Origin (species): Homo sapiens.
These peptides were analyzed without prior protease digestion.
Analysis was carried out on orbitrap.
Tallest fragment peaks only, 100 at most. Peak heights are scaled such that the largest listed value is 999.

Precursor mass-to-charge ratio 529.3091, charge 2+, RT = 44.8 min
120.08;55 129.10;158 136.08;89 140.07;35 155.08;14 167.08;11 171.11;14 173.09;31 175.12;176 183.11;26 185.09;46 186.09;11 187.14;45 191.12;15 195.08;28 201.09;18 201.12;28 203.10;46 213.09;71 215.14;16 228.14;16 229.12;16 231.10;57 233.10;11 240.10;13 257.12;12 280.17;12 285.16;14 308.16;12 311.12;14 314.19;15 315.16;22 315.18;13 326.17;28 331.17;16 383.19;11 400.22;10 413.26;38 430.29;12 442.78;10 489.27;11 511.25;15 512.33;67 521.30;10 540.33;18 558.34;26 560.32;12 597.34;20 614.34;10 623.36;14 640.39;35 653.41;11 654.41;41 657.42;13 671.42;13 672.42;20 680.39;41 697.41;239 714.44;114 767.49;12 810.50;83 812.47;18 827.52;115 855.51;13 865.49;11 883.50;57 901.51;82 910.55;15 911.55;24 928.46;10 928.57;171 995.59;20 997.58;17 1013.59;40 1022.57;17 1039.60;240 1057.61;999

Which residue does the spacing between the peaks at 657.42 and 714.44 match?
Difference 57.02, in line with glycine (G) (residue mass 57.02).

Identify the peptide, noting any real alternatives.
ETLGQVVRR
Conf.: secure, 99%

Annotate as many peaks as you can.
175.12 = y1; 430.29 = y3; 657.42 = y5; 714.44 = y6; 827.52 = y7; 928.57 = y8; 231.10 = b2; 883.50 = b8; 314.19 = y2-NH3; 413.26 = y3-NH3; 512.33 = y4-NH3; 640.39 = y5-NH3; 697.41 = y6-NH3; 810.50 = y7-NH3; 911.55 = y8-NH3; 213.09 = b2-H2O; 326.17 = b3-H2O; 383.19 = b4-H2O; 511.25 = b5-H2O; 865.49 = b8-H2O; 203.10 = a2; 855.51 = a8; 1057.61 = prec; 285.16 = int. GQV; 400.22 = int. TLGQ

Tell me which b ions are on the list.
b2 and b8.